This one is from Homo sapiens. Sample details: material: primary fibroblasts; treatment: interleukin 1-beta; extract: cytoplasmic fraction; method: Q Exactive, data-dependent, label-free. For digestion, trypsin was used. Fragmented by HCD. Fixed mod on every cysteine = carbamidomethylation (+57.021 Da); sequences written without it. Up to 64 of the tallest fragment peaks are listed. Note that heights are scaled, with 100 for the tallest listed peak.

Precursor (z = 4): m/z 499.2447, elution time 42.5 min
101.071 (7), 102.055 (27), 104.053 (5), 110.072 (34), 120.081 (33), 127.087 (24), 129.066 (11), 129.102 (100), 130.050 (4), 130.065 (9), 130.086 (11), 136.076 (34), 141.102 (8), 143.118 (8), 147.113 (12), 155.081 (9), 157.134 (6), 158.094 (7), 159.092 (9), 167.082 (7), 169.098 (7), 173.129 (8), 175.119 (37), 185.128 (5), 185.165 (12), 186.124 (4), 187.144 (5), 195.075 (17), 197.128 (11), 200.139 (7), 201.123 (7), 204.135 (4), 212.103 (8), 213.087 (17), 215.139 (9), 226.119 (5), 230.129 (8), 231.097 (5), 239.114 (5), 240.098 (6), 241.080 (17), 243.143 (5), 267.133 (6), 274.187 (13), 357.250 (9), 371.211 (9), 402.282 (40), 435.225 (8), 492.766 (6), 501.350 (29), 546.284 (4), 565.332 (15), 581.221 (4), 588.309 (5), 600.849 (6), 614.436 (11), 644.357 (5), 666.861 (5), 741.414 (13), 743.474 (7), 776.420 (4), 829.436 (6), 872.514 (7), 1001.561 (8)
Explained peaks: 175.12 -> y1+ +R, 274.19 -> y2+ +V, 402.28 -> y3+ +K, 501.35 -> y4+ +V, 614.44 -> y5+ +L, 743.47 -> y6+ +E, 872.51 -> y7+ +E, 1001.56 -> y8+ +E, 565.33 -> y9++ +K, 600.85 -> y10++ +A, 158.09 -> y1-NH3+, 492.77 -> y8-NH3++, 240.10 -> b2-H2O+, 241.08 -> b2-NH3+, 101.07 -> a1+, 102.06 -> imm E, 104.05 -> imm M
ID: QEEEMM[Oxidation]AKEEELVKVR (0.55) or QEEEM[Oxidation]MAKEEELVKVR (0.45)
Species: Homo sapiens